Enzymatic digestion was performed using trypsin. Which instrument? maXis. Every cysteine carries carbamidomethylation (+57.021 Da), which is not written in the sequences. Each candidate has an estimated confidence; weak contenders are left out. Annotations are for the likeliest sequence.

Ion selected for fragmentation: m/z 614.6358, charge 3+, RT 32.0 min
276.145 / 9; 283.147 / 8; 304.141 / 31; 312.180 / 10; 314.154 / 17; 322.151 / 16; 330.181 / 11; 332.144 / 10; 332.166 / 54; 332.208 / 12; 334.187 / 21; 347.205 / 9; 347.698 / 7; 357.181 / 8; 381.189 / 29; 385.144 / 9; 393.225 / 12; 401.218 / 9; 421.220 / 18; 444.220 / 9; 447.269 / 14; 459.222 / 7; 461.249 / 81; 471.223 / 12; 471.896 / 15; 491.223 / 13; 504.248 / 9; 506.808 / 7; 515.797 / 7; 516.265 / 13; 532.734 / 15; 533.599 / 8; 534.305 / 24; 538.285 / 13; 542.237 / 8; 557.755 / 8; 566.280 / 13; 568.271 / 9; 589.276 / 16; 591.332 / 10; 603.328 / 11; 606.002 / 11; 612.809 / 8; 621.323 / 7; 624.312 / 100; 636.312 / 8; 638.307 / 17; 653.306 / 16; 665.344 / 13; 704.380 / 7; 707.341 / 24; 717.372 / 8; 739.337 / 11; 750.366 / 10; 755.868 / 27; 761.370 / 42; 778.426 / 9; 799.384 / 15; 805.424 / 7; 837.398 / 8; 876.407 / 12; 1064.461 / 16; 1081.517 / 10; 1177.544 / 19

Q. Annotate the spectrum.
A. 347.205 = y3, 461.249 = y4, 624.312 = y5, 761.370 = y6, 381.189 = y6²⁺, 876.407 = y7, 1064.461 = y9, 532.734 = y9²⁺, 1177.544 = y10, 589.276 = y10²⁺, 707.341 = y12²⁺, 755.868 = y13²⁺, 504.248 = y13³⁺, 799.384 = y14²⁺, 332.166 = b3, 566.280 = b5, 665.344 = b6, 778.426 = b7, 1081.517 = b10, 330.181 = y3-NH3, 444.220 = y4-NH3, 314.154 = b3-H2O, 739.337 = b13-H2O²⁺, 538.285 = a5, 304.141 = int. SPH-H2O, 322.151 = int. SPH, 334.187 = int. PHV, 421.220 = int. SPHV, 447.269 = int. PHVL

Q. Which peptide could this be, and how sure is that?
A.
#1 MLSPHVLGMDHYNTAR (confidence 0.99)